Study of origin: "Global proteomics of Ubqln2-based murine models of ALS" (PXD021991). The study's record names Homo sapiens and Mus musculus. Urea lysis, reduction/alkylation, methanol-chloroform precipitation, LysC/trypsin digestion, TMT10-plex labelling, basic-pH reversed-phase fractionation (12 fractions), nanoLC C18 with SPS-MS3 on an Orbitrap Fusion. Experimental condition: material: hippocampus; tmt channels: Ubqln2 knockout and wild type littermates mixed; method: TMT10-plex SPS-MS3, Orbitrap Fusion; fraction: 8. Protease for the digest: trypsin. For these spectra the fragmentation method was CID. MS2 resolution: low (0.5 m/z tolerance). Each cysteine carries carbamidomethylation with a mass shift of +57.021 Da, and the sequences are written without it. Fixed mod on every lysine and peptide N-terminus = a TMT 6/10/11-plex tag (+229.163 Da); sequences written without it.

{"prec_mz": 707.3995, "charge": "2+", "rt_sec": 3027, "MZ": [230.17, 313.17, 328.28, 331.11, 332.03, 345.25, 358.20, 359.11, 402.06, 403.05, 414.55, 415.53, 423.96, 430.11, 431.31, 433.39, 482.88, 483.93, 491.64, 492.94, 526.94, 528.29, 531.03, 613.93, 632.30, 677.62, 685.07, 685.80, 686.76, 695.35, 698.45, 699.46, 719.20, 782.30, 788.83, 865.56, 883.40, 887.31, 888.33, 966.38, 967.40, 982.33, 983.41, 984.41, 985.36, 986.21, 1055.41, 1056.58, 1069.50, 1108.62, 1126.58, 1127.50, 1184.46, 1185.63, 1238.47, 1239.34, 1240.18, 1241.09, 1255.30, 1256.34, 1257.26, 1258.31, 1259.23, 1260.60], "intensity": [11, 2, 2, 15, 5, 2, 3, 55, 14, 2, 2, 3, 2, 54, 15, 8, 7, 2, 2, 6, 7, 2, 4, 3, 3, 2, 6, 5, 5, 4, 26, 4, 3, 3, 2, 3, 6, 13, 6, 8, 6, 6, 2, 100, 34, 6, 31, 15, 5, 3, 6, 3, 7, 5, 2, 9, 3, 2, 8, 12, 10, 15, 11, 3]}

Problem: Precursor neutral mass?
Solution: The neutral mass is 1412.784 Da, from (m/z − 1.00728) × 2.

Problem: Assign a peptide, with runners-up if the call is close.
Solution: EAPPASTVSGIR [very strong]

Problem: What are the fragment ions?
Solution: 531.03: y5, 632.30: y6, 719.20: y7, 887.31: y9, 984.41: y10, 1055.41: y11, 528.29: y11++, 359.11: b1, 430.11: b2, 695.35: b5, 782.30: b6, 883.40: b7, 982.33: b8, 1069.50: b9, 1126.58: b10, 1239.34: b11, 966.38: y10-H2O, 331.11: a1, 402.06: a2, 698.45: prec-H2O++, 888.33: y9 13C, 983.41: b8 13C, 985.36: y10 13C, 1056.58: y11 13C, 1127.50: b10 13C, 1240.18: b11 13C